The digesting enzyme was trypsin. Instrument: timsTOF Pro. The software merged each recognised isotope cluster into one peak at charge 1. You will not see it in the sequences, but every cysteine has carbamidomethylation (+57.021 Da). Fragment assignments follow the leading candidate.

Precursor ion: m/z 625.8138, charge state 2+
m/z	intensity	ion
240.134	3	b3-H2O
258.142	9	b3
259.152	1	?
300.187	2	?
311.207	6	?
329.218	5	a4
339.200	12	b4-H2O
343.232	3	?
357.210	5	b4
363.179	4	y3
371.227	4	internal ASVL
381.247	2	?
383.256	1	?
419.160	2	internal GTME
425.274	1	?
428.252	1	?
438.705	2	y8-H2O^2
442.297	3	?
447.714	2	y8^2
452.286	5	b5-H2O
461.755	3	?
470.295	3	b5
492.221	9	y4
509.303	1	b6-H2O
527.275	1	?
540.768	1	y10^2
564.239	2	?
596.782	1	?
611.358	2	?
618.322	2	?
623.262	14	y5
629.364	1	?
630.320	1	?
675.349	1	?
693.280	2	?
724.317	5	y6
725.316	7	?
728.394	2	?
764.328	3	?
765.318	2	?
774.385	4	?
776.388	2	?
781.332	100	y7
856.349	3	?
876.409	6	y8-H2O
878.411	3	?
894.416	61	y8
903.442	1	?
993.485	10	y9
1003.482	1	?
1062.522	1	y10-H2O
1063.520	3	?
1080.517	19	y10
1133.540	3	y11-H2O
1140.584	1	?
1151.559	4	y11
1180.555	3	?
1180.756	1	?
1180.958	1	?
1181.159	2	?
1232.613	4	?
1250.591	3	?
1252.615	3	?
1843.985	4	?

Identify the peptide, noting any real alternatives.
VASVLGTMEMGR, probability 0.99

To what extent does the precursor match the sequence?
The calculated m/z is 625.8152, so the error is -2.3 ppm.

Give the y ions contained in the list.
y3, y4, y5, y6, y7, y8, y9, y10 and y11.

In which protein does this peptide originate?
Aflatoxin B1 aldehyde reductase member 2 (AKR7A2, O43488), residues 38 to 49.